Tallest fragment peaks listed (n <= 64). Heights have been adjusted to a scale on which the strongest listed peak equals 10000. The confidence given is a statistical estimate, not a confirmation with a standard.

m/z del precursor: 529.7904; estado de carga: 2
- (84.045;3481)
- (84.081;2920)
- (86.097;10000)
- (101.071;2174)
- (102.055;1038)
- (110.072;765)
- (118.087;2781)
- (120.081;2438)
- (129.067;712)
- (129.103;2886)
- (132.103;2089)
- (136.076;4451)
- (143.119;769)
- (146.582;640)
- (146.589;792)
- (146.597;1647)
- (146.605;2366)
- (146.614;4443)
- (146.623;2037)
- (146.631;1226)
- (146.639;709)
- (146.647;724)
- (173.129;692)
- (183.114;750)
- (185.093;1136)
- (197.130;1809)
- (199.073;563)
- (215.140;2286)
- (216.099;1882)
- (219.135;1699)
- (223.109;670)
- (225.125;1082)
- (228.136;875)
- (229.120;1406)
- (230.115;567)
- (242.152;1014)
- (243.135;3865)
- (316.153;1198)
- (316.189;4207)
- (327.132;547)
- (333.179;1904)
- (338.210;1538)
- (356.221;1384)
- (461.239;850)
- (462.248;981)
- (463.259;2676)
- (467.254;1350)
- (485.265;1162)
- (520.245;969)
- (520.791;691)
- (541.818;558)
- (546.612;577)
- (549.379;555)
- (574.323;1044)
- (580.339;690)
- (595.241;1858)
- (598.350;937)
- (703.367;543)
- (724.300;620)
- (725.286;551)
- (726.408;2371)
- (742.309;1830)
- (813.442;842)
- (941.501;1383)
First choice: ELLELQSQV [confident, 99%]
PTMs: none; Calculated monoisotopic mass: 1057.5655 Da; Precursor mass error: +0.7 ppm; Matched intensity: 45%; Bond coverage: 7 of 8; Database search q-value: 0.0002; Precursor neutral mass: 1057.566 Da; Stretches of unproven order: E1-L2
Labelled peaks: imm(E-18) = 84.045, imm(L/I) = 86.097, imm(Q) = 101.071, a1 = 102.055, y1 = 118.087, a2 = 215.140, b2-18 = 225.125, y2-18 = 228.136, y2-17 = 229.120, b2 = 243.135, y3-17 = 316.153, y3 = 333.179, b3-18 = 338.210, b3 = 356.221, y4 = 461.239, b4-18 = 467.254, b4 = 485.265, precursor-18^2+ = 520.791, y5 = 574.323, b5-18 = 580.339, b5 = 598.350, y6 = 703.367, b6 = 726.408, b7 = 813.442, b8 = 941.501

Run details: Sample origin: Homo sapiens. Conditions of this sample: run type: fraction series; strain: SK-N-MC expressing HLA-A*02:01; material: cells; health: Ewing sarcoma; treatment: interferon gamma; dose: 100 IU/mL; time: 24 h; extract: HLA class I peptides (bb7.2 immunoprecipitation); fraction: 1. Was there a digestion step? No, the peptides were measured without protease treatment. How were the spectra acquired? On Orbitrap Fusion, using HCD.